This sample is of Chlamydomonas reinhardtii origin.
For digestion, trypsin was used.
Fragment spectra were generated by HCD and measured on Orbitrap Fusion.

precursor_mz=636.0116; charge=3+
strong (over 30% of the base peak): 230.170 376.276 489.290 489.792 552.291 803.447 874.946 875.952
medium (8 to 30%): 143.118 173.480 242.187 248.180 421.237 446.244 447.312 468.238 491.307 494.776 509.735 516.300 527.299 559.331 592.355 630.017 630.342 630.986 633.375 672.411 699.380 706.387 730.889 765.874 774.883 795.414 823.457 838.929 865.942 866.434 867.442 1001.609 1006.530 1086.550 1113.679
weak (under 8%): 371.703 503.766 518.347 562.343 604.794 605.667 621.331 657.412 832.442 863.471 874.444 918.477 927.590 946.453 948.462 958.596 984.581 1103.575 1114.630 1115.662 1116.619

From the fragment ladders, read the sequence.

Precursor (3+) at m/z 636.0116: neutral mass 1905.013 Da.

y ions read from the C-terminal end; the starting point is water plus a proton (19.018):
y1 376.276: +357.258 = K(+229.16)
y2 491.307: +115.031 = D
y3 592.355: +101.048 = T
y4 706.387: +114.032 = N
y5 803.447: +97.060 = P
y6 918.477: +115.030 = D
From the last y ion to the intact peptide (MH+): 987.54 = residues left unassigned

In the b series, reading runs from the N-terminus and begins at a proton (1.007):
b2 446.244: +445.237 = a mass that would fit D + T, or E + S, after taking off the terminal +229.16
b3 559.331: +113.087 = L/I
b4 672.411: +113.080 = L/I
b5 832.442: +160.031 = C(+57.02)
b7 1103.575: +271.133 = a mass that would fit D + R

Joining the ladders at b 832.442 and y 918.477: 156.11 = R

Sequence with mass gaps: (445.237 Da)LLC[Carbamidomethyl]RDPNTDK[TMT6plex]. Read L as L or I.

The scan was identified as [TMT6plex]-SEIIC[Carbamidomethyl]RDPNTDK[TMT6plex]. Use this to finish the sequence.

Gap 445.237 -> [TMT6plex]-SE (445.238)
The whole peptide comes to 1905.003 Da, against 1905.013 measured.

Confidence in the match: high, 99%
Assignments: 230.170 intact tag, 376.276 y1, 446.244 b2, 491.307 y2, 494.776 b6^2, 552.291 b7^2, 559.331 b3, 592.355 y3, 630.342 parent-NH3^3, 672.411 b4, 706.387 y4, 730.889 y10^2, 765.874 b11^2, 795.414 y11^2, 803.447 y5, 832.442 b5, 918.477 y6, 1086.550 b7-NH3, 1103.575 b7